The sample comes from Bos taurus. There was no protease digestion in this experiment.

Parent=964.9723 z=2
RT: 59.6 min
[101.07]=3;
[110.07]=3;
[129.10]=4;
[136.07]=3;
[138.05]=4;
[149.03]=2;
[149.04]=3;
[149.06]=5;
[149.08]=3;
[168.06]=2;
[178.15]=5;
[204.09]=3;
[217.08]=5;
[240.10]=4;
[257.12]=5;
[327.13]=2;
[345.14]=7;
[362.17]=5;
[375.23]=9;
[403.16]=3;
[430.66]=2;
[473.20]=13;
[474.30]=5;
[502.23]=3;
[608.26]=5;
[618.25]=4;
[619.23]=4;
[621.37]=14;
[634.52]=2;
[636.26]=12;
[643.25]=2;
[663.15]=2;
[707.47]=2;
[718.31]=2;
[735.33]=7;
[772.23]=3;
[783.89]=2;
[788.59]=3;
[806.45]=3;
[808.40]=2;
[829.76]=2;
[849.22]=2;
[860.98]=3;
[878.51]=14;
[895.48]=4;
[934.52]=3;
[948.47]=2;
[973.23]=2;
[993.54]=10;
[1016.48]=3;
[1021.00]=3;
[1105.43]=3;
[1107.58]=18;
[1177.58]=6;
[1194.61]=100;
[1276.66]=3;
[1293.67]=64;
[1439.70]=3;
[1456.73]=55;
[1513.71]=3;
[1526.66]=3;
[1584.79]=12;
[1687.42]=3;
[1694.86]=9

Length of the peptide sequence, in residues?
A total of 17 residues.

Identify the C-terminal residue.
L/I, leucine or isoleucine.

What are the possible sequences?
TDQQYVSNDSGIFVSRI
Estimated probability: 99%

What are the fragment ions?
101.07 = imm. Q; 136.07 = imm. Y; 217.08 = b2; 257.12 = internal QQ; 327.13 = b3-18; 345.14 = b3; 375.23 = y3; 473.20 = b4; 474.30 = y4; 608.26 = a5; 618.25 = b5-18; 619.23 = b5-17; 621.37 = y5; 636.26 = b5; 718.31 = b6-17; 735.33 = b6; 783.89 = y14-18^2+; 878.51 = y8; 993.54 = y9; 1107.58 = y10; 1177.58 = y11-17; 1194.61 = y11; 1276.66 = y12-17; 1293.67 = y12; 1439.70 = y13-17; 1456.73 = y13; 1584.79 = y14; 1694.86 = y15-18